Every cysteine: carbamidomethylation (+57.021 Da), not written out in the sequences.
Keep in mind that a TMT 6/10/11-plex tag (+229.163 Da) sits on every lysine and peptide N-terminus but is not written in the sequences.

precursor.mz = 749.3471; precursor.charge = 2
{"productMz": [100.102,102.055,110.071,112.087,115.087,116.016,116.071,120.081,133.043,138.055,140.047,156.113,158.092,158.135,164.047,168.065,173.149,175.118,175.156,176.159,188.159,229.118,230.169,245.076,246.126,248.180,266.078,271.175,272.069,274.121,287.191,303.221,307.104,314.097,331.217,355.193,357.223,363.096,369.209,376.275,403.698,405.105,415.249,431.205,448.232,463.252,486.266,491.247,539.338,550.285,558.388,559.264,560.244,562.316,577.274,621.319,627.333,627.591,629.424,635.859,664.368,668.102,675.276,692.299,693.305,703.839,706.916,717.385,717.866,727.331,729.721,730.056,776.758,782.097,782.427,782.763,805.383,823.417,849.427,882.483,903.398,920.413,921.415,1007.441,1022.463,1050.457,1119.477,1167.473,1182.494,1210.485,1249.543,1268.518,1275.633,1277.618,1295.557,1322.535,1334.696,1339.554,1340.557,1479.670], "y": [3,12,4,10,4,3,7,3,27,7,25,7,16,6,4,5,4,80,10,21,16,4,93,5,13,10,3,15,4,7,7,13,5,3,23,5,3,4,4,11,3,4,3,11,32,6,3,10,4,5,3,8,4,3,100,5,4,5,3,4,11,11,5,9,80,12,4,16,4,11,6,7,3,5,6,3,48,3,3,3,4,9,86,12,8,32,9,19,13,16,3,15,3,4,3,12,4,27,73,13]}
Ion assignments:
577.274  y(4)+
230.169  intact tag
921.415  b(6)+
175.118  y(1)+
693.305  b(4)+
805.383  y(6)+
1050.457  b(7)+
448.232  y(3)+
133.043  imm C(cam)
331.217  b(1)+
1167.473  y(9)+
1210.485  b(8)+
158.092  y(1)-NH3+
271.175  y(2)-NH3+
303.221  a(1)+
246.126  internal-CL-CO
1182.494  a(8)+
1007.441  y(8)+
102.055  imm E
431.205  y(3)-NH3+
491.247  b(2)+
112.087  imm R-NH3
920.413  y(7)+
692.299  y(5)+
1022.463  a(7)+
559.264  y(4)-H2O+
274.121  internal-CL
463.252  a(2)+
245.076  internal-DE
675.276  y(5)-NH3+
550.285  a(3)+
363.096  internal-CSD
903.398  b(6)-H2O+
229.118  internal-DI
560.244  y(4)-NH3+
405.105  internal-DEC
Matches:
* TCSDIDECLR, probability 0.99
PTMs: only the fixed ones; Calculated mass: 1496.6802 Da; Intensity explained: 63%; Bonds covered: 9 of 9; Protein match: Uncharacterized protein (NEMVEDRAFT_v1g209643, A7SBC1); Position in protein: 282-291; Protein's organism: Nematostella vectensis; Observed mass: 1496.680 Da; Order not fixed by the main ion series: none

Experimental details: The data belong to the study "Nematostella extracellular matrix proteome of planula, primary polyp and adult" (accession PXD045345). The sample material stems from Nematostella vectensis. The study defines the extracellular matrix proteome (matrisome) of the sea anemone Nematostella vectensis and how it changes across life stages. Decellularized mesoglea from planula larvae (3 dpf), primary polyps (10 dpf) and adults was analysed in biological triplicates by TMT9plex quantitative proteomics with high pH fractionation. Recorded for this sample: material: decellularized mesoglea (extracellular matrix). The digesting enzyme was trypsin. Mass spectrometer used: Q Exactive.